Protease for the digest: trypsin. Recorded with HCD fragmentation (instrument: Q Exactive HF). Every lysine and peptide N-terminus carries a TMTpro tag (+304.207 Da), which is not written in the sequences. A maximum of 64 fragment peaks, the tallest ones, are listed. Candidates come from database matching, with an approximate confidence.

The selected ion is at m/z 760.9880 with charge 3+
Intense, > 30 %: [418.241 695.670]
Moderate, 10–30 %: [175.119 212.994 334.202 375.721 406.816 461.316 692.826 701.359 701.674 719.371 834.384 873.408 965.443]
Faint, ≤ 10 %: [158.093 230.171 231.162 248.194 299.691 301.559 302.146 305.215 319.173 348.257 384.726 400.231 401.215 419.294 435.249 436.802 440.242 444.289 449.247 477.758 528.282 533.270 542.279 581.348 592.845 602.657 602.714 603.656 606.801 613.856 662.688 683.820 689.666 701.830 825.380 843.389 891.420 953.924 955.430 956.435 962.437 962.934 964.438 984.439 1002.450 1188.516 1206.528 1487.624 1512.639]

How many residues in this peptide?
The peptide is 17 residues long.

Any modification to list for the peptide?
Yes. On the peptide: phosphorylation on S3 and phosphorylation on S12.

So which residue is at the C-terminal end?
Arginine (R).

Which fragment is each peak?
175.119 -> y1, 319.173 -> y3, 418.241 -> y4, 533.270 -> y5, 461.316 -> b1, 231.162 -> b1++, 299.691 -> b2++, 158.093 -> y1-NH3, 302.146 -> y3-NH3, 400.231 -> y4-H2O, 401.215 -> y4-NH3, 701.359 -> y7-H3PO4, 873.408 -> y9-H3PO4, 1002.450 -> y10-H3PO4, 1188.516 -> y12-H3PO4, 581.348 -> b2-NH3, 334.202 -> b3-H3PO4++, 384.726 -> b4-H3PO4++, 449.247 -> b5-H3PO4++, 477.758 -> b6-H3PO4++, 542.279 -> b7-H3PO4++, 606.801 -> b8-H3PO4++, 692.826 -> b10-H3PO4++, 305.215 -> intact tag

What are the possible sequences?
RHS[+79.9663]TEGEEGDVS[+79.9663]DVGSR, 0.95

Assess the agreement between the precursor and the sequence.
Theoretical m/z = 760.9867, thus error = +1.8 ppm.